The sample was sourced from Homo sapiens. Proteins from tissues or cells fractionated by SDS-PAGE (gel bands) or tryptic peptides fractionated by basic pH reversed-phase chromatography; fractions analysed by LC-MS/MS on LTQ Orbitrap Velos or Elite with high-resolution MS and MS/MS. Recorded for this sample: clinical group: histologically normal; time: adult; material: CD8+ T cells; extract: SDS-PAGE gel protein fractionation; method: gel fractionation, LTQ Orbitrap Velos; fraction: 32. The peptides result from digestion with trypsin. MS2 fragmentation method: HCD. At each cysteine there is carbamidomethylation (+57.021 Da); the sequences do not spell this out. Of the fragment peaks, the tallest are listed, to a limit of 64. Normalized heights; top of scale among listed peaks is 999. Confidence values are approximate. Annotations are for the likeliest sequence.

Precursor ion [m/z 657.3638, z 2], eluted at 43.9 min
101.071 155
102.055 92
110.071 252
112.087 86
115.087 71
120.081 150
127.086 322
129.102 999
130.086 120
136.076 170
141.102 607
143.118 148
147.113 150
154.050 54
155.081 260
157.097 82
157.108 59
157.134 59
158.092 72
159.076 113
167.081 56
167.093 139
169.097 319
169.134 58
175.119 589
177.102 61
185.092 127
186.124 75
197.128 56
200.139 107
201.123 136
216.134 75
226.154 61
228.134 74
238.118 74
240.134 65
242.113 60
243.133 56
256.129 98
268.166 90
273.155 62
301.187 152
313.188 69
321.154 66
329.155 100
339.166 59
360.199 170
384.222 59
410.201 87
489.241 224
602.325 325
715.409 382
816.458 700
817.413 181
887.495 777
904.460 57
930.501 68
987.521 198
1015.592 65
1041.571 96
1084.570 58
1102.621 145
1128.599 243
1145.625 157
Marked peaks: 175.119 (y1 +R), 360.199 (y3 +AN), 489.241 (y4 +E), 602.325 (y5 +I), 715.409 (y6 +L), 816.458 (y7 +T), 887.495 (y8 +A), 1015.592 (y9 +K), 1102.621 (y10 +S), 157.108 (y1-H2O), 158.092 (y1-NH3), 410.201 (b4-NH3), 301.187 (internal-KAT), 313.188 (internal-PSK), 384.222 (internal-PSKA), 102.055 (E immonium), 112.087 (R-NH3 immonium)
Possible peptides:
1. (+43.01)-APSKATLIEANR | 60%
2. APSK(+43.01)ATLIEANR | 40%
The peaks do not settle the modification site.
Protein match: Formin-like protein 1 (FMNL1, O95466); Location: 703-714; Observed mass: 1312.713 Da